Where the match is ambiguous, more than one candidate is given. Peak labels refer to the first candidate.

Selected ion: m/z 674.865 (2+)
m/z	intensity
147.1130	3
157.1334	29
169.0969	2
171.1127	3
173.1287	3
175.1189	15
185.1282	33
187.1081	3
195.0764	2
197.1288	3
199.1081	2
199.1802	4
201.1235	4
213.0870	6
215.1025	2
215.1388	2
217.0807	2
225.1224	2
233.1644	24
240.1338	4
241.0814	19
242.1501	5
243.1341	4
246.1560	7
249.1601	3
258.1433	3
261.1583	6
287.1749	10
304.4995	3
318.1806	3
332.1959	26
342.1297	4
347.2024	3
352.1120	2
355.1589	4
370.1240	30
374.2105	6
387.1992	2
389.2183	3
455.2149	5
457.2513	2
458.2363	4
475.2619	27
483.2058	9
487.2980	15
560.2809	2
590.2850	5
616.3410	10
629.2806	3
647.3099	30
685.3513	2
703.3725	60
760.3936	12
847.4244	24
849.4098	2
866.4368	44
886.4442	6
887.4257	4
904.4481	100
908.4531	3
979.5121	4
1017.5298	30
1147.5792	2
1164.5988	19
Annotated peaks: 175.1189 = y1 +R, 347.2024 = y3 +AT, 475.2619 = y4 +Q, 590.2850 = y5 +D, 647.3099 = y6 +G, 760.3936 = y7 +L, 847.4244 = y8 +S, 904.4481 = y9 +G, 1017.5298 = y10 +I, 1164.5988 = y11 +F, 185.1282 = b2 +AI, 332.1959 = b3 +F, 457.2513 = y4-H2O, 458.2363 = y4-NH3, 886.4442 = y9-H2O, 887.4257 = y9-NH3, 1147.5792 = y11-NH3, 157.1334 = a2, 171.1127 = internal-IG, 173.1287 = internal-SL-CO, 201.1235 = internal-SL, 233.1644 = internal-IF-CO, 240.1338 = internal-IGS-H2O, 258.1433 = internal-IGS, 261.1583 = internal-IF, 318.1806 = internal-FIG
Shortlist:
- AIFIGSLGDQATR [near certain]
Calculated monoisotopic mass: 1347.7147 Da
Share of listed intensity explained: 59%
Cleavages seen: 10 of 12
Source protein: von Willebrand factor A domain-containing protein 8 (VWA8, A3KMH1)
Position in protein: 1858-1870

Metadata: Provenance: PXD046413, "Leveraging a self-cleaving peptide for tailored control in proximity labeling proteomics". Sample organism: Homo sapiens. Conditions of this sample: material: cells; extract: streptavidin pull-down of biotinylated proteins. The sample was digested using trypsin. Which instrument? Q Exactive HF. These are deconvoluted peaks, so an ion of higher charge, the precursor included, can appear at its 1+ m/z.